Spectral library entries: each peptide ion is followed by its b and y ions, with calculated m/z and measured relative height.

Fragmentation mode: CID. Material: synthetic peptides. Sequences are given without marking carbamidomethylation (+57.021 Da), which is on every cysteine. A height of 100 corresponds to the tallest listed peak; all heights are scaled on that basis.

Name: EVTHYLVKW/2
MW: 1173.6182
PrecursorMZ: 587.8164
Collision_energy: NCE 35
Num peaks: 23
205.097 73 y1
229.118 2 b2
234.116 1 b4^2
273.176 1 y4^2
330.166 3 b3
333.192 14 y2
372.190 2 b6^2
421.724 2 b7^2
423.237 7 y6^2
432.261 8 y3
467.225 6 b4
473.761 13 y7^2
485.771 44 b8^2
523.295 8 y8^2
545.345 6 y4
630.288 6 b5
708.408 8 y5
743.372 9 b6
842.441 40 b7
845.467 7 y6
946.515 6 y7
970.536 100 b8
1045.583 3 y8

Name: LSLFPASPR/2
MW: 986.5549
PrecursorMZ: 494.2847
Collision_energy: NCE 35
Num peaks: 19
175.119 1 y1
201.123 4 b2
264.150 6 y5^2
272.172 2 y2
314.207 7 b3
337.685 3 y6^2
359.204 2 y3
394.227 6 y7^2
430.241 3 y4
437.743 1 y8^2
461.276 43 b4
527.294 100 y5
558.329 1 b5
629.366 1 b6
674.362 23 y6
716.398 2 b7
787.446 13 y7
813.451 1 b8
874.478 2 y8

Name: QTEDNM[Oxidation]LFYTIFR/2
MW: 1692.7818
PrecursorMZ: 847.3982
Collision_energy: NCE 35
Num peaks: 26
322.187 25 y2
359.156 2 b3
435.271 20 y3
474.183 2 b4
480.271 1 y7^2
536.319 72 y4
553.789 2 y8^2
588.226 3 b5
610.810 3 y9^2
668.324 1 y10^2
699.382 100 y5
732.845 3 y11^2
735.261 3 b6
783.369 7 y12^2
846.451 1 y6
959.535 36 y7
995.414 7 b8
1106.570 18 y8
1158.477 7 b9
1220.613 18 y9
1259.525 3 b10
1335.640 12 y10
1372.609 4 b11
1464.683 14 y11
1519.677 2 b12
1565.730 1 y12

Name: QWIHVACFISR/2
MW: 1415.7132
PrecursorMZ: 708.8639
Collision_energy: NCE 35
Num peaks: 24
262.151 8 y2
315.145 12 b2
368.200 7 b6^2
375.235 4 y3
377.189 1 y6^2
428.229 20 b3
448.216 4 b7^2
495.253 28 y8^2
522.303 14 y4
551.795 19 y9^2
565.288 7 b4
578.292 8 b9^2
664.357 63 b5
682.334 45 y5
735.394 8 b6
753.371 100 y6
852.440 55 y7
895.424 4 b7
989.499 82 y8
1042.493 3 b8
1102.583 35 y9
1155.577 5 b9
1242.609 5 b10
1288.662 3 y10

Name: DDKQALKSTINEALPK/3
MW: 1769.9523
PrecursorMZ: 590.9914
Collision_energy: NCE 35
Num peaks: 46
180.082 1 b3^2
231.061 3 b2
244.111 54 b4^2
244.166 54 y2
279.168 1 y5^2
336.172 1 b6^2
336.190 1 y6^2
357.250 11 y3
359.156 7 b3
392.732 4 y7^2
400.219 4 b7^2
428.287 22 y4
443.256 9 y8^2
443.735 9 b8^2
486.772 23 y9^2
487.215 23 b4
494.259 10 b9^2
550.801 36 b10^2
550.819 36 y10^2
557.329 17 y5
558.252 21 b5
607.361 20 y11^2
607.822 20 b11^2
642.880 65 y12^2
671.336 100 b6
671.372 100 y6
672.344 43 b12^2
706.909 93 y13^2
707.862 21 b13^2
764.404 40 b14^2
770.956 25 y14^2
784.456 39 y7
799.431 22 b7
812.931 11 b15^2
828.470 1 y15^2
885.504 17 y8
886.463 10 b8
972.536 48 y9
987.511 1 b9
1100.595 3 b10
1100.631 3 y10
1213.715 1 y11
1214.638 2 b11
1284.752 1 y12
1412.811 1 y13
1414.717 1 b13

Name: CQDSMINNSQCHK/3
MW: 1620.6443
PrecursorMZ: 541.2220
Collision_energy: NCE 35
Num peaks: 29
222.605 1 y3^2
284.172 1 y2
286.634 1 y4^2
289.096 10 b2
330.150 2 y5^2
387.172 8 y6^2
404.123 6 b3
444.193 26 y7^2
444.202 26 y3
491.155 5 b4
500.735 18 y8^2
566.255 16 y9^2
572.261 5 y4
609.771 18 y10^2
622.196 10 b5
659.293 17 y5
667.285 100 y11^2
731.314 6 y12^2
735.280 5 b6
738.277 5 b12^2
773.336 8 y6
849.323 2 b7
887.379 10 y7
963.366 1 b8
1000.463 1 y8
1050.398 1 b9
1131.503 1 y9
1178.457 1 b10
1338.487 1 b11

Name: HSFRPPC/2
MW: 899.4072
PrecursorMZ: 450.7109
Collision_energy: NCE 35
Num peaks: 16
179.048 4 y1
225.098 40 b2
264.638 1 b4^2
265.131 1 y4^2
276.101 2 y2
313.164 1 b5^2
338.665 1 y5^2
361.690 4 b6^2
372.167 4 b3
373.154 18 y3
382.181 1 y6^2
528.268 11 b4
529.255 17 y4
625.320 1 b5
676.324 94 y5
763.356 100 y6

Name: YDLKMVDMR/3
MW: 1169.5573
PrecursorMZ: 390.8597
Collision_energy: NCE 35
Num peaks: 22
153.583 1 y2^2
175.119 5 y1
211.097 2 y3^2
260.631 6 y4^2
260.642 6 b4^2
279.098 40 b2
306.159 65 y2
326.151 10 y5^2
326.162 10 b5^2
375.696 18 b6^2
390.199 1 y6^2
421.186 39 y3
433.210 12 b7^2
446.741 100 y7^2
504.254 79 y8^2
520.255 23 y4
520.277 23 b4
651.295 23 y5
651.317 23 b5
750.385 1 b6
779.390 1 y6
865.412 1 b7